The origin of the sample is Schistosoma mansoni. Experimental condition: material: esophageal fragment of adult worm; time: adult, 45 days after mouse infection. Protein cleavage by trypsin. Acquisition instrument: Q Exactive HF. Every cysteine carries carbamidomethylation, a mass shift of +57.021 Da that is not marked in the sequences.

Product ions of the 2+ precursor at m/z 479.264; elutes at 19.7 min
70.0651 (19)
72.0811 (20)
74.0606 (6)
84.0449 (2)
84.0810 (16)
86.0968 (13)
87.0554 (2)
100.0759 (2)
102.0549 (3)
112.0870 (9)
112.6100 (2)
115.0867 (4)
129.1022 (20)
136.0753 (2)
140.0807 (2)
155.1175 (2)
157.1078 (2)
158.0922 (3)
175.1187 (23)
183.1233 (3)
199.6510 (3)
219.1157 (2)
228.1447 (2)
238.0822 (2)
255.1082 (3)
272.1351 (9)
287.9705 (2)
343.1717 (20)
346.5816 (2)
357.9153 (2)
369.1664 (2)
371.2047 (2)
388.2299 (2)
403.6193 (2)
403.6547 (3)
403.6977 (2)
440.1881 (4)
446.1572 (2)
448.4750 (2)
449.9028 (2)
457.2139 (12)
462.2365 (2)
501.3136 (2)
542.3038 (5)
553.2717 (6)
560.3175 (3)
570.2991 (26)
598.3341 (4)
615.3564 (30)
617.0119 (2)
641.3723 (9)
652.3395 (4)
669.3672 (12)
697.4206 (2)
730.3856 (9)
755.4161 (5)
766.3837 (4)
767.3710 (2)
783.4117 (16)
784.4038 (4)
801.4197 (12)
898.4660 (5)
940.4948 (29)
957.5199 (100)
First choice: RADNLVNR
ID confidence: 0.99
Chemical formula: C38H68N16O13
Explained intensity: 70%
Observed mass: 956.513 Da
Ions assigned:
72.0811	imm(V)
86.0968	imm(L/I)
87.0554	imm(N)
112.0870	imm(R-NH3)
157.1078	y1-H2O
158.0922	y1-NH3
175.1187	y1
228.1447	b2
272.1351	y2-NH3
343.1717	b3
371.2047	y3-NH3
388.2299	y3
440.1881	b4-NH3
457.2139	b4
501.3136	y4
542.3038	a5
553.2717	b5-NH3
570.2991	b5
598.3341	y5-NH3
615.3564	y5
641.3723	a6
652.3395	b6-NH3
669.3672	b6
730.3856	y6
755.4161	a7
766.3837	b7-NH3
783.4117	b7
801.4197	y7
957.5199	prec